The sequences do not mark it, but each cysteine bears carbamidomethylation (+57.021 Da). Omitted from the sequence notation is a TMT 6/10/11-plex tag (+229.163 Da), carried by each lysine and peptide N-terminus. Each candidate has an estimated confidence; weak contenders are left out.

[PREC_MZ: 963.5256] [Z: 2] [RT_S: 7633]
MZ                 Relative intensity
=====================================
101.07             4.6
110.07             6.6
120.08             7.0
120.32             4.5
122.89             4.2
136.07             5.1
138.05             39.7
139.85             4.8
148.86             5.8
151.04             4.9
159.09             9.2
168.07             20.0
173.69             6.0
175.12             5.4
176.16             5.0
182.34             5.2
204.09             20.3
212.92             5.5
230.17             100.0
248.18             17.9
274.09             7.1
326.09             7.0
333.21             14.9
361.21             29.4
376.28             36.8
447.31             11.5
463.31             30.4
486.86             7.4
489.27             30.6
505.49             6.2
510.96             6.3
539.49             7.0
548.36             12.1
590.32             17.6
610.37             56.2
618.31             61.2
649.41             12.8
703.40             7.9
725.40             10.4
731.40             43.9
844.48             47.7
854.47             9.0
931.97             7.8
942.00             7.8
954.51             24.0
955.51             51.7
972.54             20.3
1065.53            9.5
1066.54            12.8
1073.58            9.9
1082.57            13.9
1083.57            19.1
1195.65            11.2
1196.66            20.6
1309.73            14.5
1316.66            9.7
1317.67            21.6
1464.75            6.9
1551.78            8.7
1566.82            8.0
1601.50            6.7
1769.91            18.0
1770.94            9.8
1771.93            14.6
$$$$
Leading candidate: MQELLQTQDFSK
Posterior probability: 99%
Modified residues: only the fixed ones; Molecular formula: C79[13C]8H142N18[15N]2O26S; Monoisotopic mass: 1925.0334 Da; Mass error: +1.7 ppm; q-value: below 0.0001; From protein: EH domain-containing protein 1 (MAP4K2, A0ABI8AQW1); Species: Felis catus; Neutral mass: 1925.037 Da; Residues the ladder does not order: none
Assigned peaks: 376.28 (y1) | 463.31 (y2) | 610.37 (y3) | 725.40 (y4) | 954.51 (y6) | 1082.57 (y7) | 1195.65 (y8) | 361.21 (b1) | 489.27 (b2) | 618.31 (b3) | 731.40 (b4) | 844.48 (b5) | 972.54 (b6) | 1073.58 (b7) | 1316.66 (b9) | 1065.53 (y7-NH3) | 955.51 (b6-NH3) | 333.21 (a1) | 590.32 (a3) | 703.40 (a4) | 101.07 (imm. Q) | 120.08 (imm. F) | 230.17 (tag ion)

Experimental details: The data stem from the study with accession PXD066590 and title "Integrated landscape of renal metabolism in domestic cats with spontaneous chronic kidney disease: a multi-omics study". The specimen is from Felis catus. Recorded for this sample: material: kidney cortex. The protein sample was treated with trypsin for digestion. Data were collected on Orbitrap Fusion Lumos.